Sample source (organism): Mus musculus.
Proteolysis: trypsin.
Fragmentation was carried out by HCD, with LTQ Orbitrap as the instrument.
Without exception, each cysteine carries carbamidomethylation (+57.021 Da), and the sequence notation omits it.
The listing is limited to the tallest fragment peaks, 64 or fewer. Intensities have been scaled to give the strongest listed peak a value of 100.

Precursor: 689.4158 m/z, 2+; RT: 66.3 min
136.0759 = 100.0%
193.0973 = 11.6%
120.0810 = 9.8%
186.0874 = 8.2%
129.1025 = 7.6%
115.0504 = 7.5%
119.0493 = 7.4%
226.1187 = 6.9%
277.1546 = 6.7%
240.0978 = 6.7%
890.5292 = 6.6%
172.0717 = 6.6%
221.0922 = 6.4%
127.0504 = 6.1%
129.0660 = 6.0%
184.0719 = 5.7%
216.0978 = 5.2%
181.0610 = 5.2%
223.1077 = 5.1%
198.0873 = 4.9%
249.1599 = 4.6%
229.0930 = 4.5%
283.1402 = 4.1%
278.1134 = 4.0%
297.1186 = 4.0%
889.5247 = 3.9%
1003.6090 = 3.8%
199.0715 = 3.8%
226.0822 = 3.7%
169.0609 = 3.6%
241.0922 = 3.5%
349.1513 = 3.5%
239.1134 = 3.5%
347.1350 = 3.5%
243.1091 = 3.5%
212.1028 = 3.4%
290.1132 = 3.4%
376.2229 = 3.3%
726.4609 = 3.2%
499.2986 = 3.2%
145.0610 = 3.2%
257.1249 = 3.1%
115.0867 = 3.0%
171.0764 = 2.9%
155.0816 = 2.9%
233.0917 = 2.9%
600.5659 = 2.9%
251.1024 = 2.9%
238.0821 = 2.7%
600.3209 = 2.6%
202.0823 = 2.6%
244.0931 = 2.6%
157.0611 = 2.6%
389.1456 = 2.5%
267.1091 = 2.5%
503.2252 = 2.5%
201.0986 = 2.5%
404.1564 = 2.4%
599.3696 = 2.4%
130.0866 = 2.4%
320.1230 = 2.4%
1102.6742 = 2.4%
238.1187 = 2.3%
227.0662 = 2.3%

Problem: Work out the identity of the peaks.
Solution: 136.0759 imm. Y, 249.1599 a2, 277.1546 b2, 376.2229 b3, 499.2986 y4, 726.4609 y6, 889.5247 y7

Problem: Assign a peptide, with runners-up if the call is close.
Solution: LYVIYKVPQVR
Est. probability: 98%

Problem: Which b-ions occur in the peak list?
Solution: b2 and b3.

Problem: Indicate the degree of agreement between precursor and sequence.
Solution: The calculated m/z is 689.4163, so the error is -0.7 ppm.